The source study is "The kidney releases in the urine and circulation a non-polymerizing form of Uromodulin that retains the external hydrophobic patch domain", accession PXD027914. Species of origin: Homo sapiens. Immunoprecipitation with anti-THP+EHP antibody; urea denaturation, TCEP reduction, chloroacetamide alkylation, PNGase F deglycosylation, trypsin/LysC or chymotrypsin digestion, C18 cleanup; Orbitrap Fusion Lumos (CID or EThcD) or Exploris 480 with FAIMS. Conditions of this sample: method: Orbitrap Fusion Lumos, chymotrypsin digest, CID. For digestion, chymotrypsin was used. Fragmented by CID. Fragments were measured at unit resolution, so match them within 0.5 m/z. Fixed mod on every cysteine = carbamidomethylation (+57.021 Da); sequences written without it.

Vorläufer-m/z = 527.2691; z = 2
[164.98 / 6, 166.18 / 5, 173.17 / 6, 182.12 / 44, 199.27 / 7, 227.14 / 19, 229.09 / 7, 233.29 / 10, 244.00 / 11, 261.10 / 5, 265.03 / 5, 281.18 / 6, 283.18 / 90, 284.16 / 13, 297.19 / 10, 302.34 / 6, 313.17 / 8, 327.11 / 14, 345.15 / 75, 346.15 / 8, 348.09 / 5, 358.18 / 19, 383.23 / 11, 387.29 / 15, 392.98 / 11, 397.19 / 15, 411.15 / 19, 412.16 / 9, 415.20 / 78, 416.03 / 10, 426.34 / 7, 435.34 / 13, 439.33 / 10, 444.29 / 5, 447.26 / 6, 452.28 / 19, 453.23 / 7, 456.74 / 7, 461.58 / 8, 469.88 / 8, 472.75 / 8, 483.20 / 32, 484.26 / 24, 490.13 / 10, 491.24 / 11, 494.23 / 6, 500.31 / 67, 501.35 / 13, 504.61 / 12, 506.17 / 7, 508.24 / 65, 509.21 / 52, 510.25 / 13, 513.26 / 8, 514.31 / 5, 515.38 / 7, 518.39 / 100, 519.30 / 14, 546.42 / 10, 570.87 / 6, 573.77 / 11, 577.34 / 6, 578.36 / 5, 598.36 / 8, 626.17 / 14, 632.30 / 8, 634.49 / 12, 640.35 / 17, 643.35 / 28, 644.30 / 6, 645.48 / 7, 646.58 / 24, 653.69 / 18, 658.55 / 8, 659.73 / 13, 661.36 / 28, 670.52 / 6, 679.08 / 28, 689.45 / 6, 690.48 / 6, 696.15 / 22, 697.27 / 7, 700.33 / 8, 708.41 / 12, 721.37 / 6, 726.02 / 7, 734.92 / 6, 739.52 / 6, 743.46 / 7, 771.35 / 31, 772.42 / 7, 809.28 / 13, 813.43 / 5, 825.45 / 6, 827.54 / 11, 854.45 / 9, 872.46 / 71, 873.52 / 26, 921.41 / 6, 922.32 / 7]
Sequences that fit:
1. LIMGLDGATY - confident
Calculated mass: 1052.5212 Da
Intensity explained: 39%
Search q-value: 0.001
Precursor neutral mass: 1052.524 Da
Residues the ladder does not order: L5-D6
Interpreted peaks: y1 (182.12) | b2 (227.14) | y2 (283.18) | b3 (358.18) | a4 (387.29) | b4-H2O (397.19) | y4 (411.15) | b4 (415.20) | b4 isotope (416.03) | precursor-H2O++ (518.39) | b6 (643.35) | b6 isotope (644.30) | y7 (696.15) | y7 isotope (697.27) | b7 (700.33) | b8 (771.35) | b8 isotope (772.42) | y8-H2O (809.28) | b9-H2O (854.45) | b9 (872.46) | b9 isotope (873.52) | y9-H2O (922.32)